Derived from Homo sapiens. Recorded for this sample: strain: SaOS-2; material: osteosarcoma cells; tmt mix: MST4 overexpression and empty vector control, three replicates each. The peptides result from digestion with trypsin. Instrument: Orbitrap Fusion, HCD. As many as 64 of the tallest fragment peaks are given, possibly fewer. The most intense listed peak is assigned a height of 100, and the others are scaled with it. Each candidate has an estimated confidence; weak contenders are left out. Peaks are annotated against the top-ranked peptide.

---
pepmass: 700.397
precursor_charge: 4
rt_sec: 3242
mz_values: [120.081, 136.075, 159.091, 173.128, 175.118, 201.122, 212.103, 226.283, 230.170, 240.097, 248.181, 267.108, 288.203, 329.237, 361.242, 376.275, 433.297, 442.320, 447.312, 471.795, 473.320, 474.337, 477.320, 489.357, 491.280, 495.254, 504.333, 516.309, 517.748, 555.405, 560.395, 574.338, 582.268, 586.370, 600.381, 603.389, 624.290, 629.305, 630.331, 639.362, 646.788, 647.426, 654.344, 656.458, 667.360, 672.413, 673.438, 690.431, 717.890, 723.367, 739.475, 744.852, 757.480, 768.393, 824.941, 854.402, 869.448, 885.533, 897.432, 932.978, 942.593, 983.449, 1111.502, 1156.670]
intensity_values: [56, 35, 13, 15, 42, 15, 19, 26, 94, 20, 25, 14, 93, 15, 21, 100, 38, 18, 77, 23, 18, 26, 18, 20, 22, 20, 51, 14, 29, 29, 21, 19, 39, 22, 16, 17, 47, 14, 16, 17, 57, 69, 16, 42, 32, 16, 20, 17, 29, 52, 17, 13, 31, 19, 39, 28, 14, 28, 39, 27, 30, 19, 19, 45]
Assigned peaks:
m/z 376.275: y1 +K[TMT6plex]
m/z 433.297: y2 +G
m/z 504.333: y3 +A
m/z 690.431: y5 +SV
m/z 574.338: b6²⁺
m/z 667.360: b8²⁺ +AD
m/z 717.890: b9²⁺ +T
m/z 824.941: b11²⁺ +VD
m/z 586.370: y4-NH3
m/z 932.978: b13-H2O²⁺
m/z 120.081: immonium F
m/z 230.170: cleaved tag
Best match: [TMT6plex]-FK[TMT6plex]GNNQADTVDFSIISVAGK[TMT6plex] - probable
Monoisotopic mass: 2797.5583 Da; Share of listed intensity explained: 27%; Bond coverage: 8 of 19; From protein: Mediator of RNA polymerase II transcription subunit 1 (MED1, Q15648); Species: Homo sapiens; Measured neutral mass: 2797.559 Da; Residues the ladder does not order: F1-Q6, A7-D8, V10-D11, F12-I15, S16-V17